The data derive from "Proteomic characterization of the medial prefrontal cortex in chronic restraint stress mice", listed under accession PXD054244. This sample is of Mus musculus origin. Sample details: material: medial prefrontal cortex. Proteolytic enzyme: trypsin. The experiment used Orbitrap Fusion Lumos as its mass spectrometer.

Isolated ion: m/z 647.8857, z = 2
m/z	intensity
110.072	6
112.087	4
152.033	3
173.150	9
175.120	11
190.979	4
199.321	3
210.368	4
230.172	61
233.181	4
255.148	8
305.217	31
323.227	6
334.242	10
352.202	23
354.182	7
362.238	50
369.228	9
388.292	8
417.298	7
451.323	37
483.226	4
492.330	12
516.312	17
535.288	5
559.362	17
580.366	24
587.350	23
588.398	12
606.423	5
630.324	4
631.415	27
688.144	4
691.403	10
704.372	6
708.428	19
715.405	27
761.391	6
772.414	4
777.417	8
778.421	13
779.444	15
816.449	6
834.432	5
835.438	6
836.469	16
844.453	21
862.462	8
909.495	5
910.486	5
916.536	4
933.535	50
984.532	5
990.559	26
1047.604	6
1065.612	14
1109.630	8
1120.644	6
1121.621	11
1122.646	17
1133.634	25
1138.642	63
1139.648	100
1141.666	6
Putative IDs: {"(tmtpro)-GPGAQEK(tmtpro)": "99%"}
Mods: a TMTpro tag on the N-terminus and a TMTpro tag on K7; Intensity explained: 34%; Backbone bonds with an ion: 5 of 6; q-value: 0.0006; Order taken from the database: P2-G3
Labelled peaks: 451.32 y1 +K(tmtpro), 580.37 y2 +E, 708.43 y3 +Q, 933.54 y6 +PGA, 362.24 b1 +(tmtpro)-G, 516.31 b3 +PG, 587.35 b4 +A, 715.41 b5 +Q, 844.45 b6 +E, 691.40 y3-NH3, 334.24 a1, 354.18 int. PGAQ, 483.23 int. PGAQE, 305.22 tag ion